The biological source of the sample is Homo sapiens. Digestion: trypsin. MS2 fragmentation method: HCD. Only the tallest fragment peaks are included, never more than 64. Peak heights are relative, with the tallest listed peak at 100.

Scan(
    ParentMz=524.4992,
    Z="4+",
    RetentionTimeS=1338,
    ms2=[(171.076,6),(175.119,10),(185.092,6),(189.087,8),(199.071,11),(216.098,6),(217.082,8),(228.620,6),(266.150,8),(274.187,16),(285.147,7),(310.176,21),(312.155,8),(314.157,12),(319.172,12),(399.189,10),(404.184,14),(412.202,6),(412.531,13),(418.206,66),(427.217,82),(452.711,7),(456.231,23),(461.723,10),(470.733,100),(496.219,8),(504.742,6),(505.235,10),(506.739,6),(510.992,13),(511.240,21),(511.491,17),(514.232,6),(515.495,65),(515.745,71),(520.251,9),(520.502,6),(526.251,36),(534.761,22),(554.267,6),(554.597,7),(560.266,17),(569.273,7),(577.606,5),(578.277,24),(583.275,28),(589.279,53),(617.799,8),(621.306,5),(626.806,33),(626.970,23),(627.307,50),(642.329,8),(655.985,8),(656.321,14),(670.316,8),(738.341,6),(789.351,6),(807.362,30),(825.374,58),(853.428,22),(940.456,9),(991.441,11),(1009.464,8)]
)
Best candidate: ESLSTHTSPSQSPNSVHGSR (almost certain)
Mods: none | Theoretical neutral mass: 2093.9726 Da | Mass error: -2.3 ppm | Bonds covered: 13 of 19 | Protein: Rabenosyn-5 (RBSN, Q9H1K0) | Protein positions: 208-227 | Protein's organism: Homo sapiens | Order not fixed by the main ion series: T5-S8, P9-S10, S15-V16, G18-S19
Identified fragments: 175.12 (y1); 185.09 (internal SP); 189.09 (a2); 199.07 (b2-H2O); 216.10 (internal SQ); 217.08 (b2); 228.62 (y4^2); 285.15 (y8^3); 312.16 (b3-H2O); 314.16 (y9^3); 319.17 (y3); 399.19 (b4-H2O); 418.21 (y12^3); 427.22 (y8^2); 456.23 (y4); 470.73 (y9^2); 505.24 (b10-H2O^2); 514.23 (b10^2); 526.25 (y10-NH3^2); 534.76 (y10^2); 560.27 (y16^3); 589.28 (y17^3); 617.80 (y12-H2O^2); 626.81 (y12^2); 626.97 (y18^3); 627.31 (y18^3 isotope); 642.33 (y6); 655.99 (y19^3); 656.32 (y19^3 isotope); 670.32 (b13^2); 738.34 (b7-H2O); 825.37 (b8-H2O); 853.43 (y8); 1009.46 (b10-H2O)